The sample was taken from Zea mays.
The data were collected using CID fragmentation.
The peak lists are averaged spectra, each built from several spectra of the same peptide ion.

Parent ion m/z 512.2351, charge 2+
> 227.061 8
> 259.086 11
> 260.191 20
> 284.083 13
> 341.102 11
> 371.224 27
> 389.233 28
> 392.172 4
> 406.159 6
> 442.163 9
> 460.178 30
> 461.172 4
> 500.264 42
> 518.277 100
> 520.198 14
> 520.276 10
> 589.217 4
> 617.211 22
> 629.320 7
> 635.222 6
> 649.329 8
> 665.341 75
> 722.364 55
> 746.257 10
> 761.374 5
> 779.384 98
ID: EDGGFEEIK 0.99
PTMs: none
Calculated mass: 1022.4557 Da
Explained intensity: 86%
Backbone bonds with an ion: 6 of 8
Organism: Zea mays
Residues whose order the peaks leave open: E1-D2, I8-K9
Fragment assignments: {"260.19": "y2 +IK", "389.23": "y3 +E", "518.28": "y4 +E", "665.34": "y5 +F", "722.36": "y6 +G", "779.38": "y7 +G", "635.22": "b6", "371.22": "y3-18", "500.26": "y4-18", "761.37": "y7-18", "227.06": "b2-18", "284.08": "b3-18", "341.10": "b4-18", "617.21": "b6-18", "746.26": "b7-18", "259.09": "internal EE", "406.16": "internal FEE"}